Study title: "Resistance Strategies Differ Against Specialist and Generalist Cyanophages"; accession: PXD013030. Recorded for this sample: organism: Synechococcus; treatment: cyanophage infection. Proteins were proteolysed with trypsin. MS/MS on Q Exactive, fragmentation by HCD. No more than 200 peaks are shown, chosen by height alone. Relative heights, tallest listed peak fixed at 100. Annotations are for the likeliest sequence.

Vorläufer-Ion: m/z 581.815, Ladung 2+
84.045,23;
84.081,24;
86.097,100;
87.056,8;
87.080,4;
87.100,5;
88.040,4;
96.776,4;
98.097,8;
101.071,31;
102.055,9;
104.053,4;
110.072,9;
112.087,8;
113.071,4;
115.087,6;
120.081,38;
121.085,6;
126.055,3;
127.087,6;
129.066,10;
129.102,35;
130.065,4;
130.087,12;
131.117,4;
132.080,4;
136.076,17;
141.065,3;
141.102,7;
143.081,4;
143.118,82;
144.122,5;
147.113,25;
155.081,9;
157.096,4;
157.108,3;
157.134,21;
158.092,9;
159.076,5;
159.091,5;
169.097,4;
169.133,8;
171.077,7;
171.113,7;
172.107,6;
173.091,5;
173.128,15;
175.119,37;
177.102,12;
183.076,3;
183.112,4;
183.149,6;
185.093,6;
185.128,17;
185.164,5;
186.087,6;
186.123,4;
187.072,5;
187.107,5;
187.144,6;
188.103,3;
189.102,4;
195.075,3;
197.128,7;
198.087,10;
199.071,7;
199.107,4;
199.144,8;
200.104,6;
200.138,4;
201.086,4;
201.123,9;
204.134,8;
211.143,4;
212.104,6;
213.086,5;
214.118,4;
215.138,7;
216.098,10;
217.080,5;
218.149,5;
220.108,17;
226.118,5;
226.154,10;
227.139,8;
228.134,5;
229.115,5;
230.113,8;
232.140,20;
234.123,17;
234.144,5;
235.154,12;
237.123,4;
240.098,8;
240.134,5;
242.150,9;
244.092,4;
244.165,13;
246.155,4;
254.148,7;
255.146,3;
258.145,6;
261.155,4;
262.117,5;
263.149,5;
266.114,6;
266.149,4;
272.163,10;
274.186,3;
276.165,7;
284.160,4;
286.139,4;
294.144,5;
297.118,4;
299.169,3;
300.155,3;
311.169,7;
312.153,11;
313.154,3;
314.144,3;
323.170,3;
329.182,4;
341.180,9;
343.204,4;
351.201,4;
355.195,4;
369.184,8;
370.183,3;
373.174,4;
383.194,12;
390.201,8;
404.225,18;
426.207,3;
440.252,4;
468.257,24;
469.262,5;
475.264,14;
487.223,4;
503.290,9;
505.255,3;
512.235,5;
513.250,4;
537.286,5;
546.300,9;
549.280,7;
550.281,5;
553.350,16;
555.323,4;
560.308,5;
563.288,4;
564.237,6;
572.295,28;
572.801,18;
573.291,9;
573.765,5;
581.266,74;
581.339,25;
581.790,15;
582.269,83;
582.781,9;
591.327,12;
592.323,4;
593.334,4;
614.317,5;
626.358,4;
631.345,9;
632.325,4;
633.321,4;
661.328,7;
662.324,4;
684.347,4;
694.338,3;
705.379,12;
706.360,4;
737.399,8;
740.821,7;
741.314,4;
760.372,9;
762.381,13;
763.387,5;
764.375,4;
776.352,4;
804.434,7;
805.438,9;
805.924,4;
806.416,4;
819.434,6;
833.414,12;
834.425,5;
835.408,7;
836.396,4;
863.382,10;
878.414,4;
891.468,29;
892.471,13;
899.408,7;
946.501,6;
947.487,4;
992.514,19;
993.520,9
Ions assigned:
mz,ion
175.119,y1+
246.155,y2+
591.327,y5+
705.379,y6+
804.434,y7+
891.468,y8+
992.514,y9+
171.113,b1+
272.163,b2+
572.295,b5+
157.108,y1-H2O+
158.092,y1-NH3+
254.148,b2-H2O+
341.180,b3-H2O+
440.252,b4-H2O+
143.118,a1+
244.165,a2+
573.291,p-NH3++
311.169,int VNP
86.097,immonium L/I
87.056,immonium N
112.087,immonium R-NH3
120.081,immonium F
87.100,immonium L/I isotope
121.085,immonium F isotope
144.122,a1+ isotope
892.471,y8+ isotope
993.520,y9+ isotope
Peptide: [Carbamidomethyl]-ITSVNPTFAR
Confidence: 0.85
Other contenders: anything else (prob. 0.15)
Molecular formula: C51H83N15O16; Monoisotopic mass: 1161.6142 Da; Intensity explained: 26%; Bond coverage: 7 of 9; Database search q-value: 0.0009